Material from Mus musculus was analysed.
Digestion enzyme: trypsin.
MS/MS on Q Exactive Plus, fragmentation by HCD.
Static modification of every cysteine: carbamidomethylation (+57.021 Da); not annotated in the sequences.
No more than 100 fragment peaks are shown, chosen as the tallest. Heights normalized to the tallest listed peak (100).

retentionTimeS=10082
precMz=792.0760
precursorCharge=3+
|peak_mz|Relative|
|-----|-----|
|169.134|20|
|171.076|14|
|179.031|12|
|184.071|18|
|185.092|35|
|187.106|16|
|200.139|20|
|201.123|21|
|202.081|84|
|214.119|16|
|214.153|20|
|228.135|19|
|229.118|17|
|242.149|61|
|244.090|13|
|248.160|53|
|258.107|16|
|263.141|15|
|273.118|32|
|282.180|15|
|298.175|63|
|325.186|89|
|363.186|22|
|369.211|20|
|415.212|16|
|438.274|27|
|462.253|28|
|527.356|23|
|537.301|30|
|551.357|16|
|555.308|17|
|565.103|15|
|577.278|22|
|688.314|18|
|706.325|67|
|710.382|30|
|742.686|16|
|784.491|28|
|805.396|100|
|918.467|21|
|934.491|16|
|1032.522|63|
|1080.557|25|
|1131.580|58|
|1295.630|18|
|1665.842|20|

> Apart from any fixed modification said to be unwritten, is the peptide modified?
Nope.

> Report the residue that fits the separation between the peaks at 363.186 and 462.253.
Measured gap 99.067 versus residue mass 99.068: a match to valine (V).

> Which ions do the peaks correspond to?
184.07: b2-H2O, 200.14: VQ-CO internal, 201.12: VE-CO internal, 202.08: b2, 214.12: VN internal, 214.15: QI-CO internal, 228.14: VQ internal, 229.12: VE internal, 242.15: QI internal, 248.16: y2, 258.11: QE internal, 273.12: b3, 325.19: PVQ internal, 363.19: y3, 462.25: y4, 551.36: PVQIL internal, 577.28: y5, 688.31: y6-H2O, 706.33: y6, 710.38: b7, 805.40: y7, 918.47: y8, 934.49: b9-NH3, 1032.52: y9, 1080.56: b10, 1131.58: y10

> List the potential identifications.
NSAPVQILQEYVNLVEDVDTK
Probability correct: 99%